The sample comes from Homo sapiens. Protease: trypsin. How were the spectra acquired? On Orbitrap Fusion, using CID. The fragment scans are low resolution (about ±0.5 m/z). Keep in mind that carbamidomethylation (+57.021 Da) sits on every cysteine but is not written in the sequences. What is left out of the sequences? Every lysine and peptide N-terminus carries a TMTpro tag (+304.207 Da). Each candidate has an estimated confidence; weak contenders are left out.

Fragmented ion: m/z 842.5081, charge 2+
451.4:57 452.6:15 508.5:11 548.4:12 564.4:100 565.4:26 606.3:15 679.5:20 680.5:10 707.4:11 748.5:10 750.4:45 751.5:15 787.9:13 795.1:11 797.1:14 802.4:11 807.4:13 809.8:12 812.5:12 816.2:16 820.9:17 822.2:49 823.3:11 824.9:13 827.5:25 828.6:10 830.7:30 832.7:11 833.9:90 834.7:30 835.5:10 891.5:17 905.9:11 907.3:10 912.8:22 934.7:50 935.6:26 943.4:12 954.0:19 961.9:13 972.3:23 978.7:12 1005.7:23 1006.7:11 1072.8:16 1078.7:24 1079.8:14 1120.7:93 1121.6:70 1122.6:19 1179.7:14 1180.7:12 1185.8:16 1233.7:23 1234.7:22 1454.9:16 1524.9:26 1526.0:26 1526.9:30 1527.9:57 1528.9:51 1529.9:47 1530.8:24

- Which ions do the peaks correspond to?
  {"451.4": "y1 +K", "564.4": "y2 +L", "679.5": "y3 +D", "750.4": "y4 +A", "1078.7": "y7 +TQV", "1179.7": "y8 +T", "606.3": "b3 +SLT", "707.4": "b4 +T", "934.7": "b6 +QV", "1005.7": "b7 +A", "1120.7": "b8 +D", "1233.7": "b9 +L", "833.9": "precursor-H2O^2", "565.4": "y2 iso1", "680.5": "y3 iso1", "751.5": "y4 iso1", "935.6": "b6 iso1", "1006.7": "b7 iso1", "1079.8": "y7 iso1", "1121.6": "b8 iso1", "1180.7": "y8 iso1", "1234.7": "b9 iso1"}

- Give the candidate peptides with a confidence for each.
  1. SLTTQVADLK: 99%